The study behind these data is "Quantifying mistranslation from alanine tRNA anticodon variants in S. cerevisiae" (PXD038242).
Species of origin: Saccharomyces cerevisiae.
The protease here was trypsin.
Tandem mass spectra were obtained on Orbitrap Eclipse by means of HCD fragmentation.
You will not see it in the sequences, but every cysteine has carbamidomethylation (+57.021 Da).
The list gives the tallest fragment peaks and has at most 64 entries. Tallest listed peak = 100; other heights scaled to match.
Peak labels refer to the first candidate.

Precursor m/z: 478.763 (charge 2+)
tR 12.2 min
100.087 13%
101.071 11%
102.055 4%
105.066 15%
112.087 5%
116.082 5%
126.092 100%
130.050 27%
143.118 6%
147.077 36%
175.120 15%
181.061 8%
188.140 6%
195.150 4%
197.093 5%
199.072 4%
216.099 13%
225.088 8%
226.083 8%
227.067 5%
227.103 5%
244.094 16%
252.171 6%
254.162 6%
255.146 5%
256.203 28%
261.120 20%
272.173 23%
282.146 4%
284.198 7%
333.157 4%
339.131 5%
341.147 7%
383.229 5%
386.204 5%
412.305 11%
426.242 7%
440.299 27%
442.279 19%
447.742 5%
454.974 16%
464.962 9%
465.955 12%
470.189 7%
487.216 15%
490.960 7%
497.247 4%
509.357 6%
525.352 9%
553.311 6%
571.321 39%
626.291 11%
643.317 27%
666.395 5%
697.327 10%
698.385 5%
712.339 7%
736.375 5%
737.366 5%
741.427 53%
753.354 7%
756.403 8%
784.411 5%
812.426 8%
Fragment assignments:
- 175.120: y1 +R
- 272.173: y2 +P
- 442.279: y3 +K[Acetyl]
- 571.321: y4 +E
- 741.427: y5 +K[Acetyl]
- 216.099: b2 +SQ
- 386.204: b3 +K[Acetyl]
- 254.162: y2-H2O
- 255.146: y2-NH3
- 553.311: y4-H2O
- 426.242: y6-H2O 2+
- 199.072: b2-NH3
- 101.071: imm. Q
- 102.055: imm. E
- 112.087: imm. R-NH3
- 126.092: imm. K(ac)-NH3
- 143.118: imm. K(ac)
Assignment: SQK[Acetyl]EK[Acetyl]PR - 90%
Modifications: acetylation on K3 and acetylation on K5
Calculated mass: 955.5087 Da
Matched intensity: 40%
Protein's organism: Saccharomyces cerevisiae
Measured neutral mass: 955.511 Da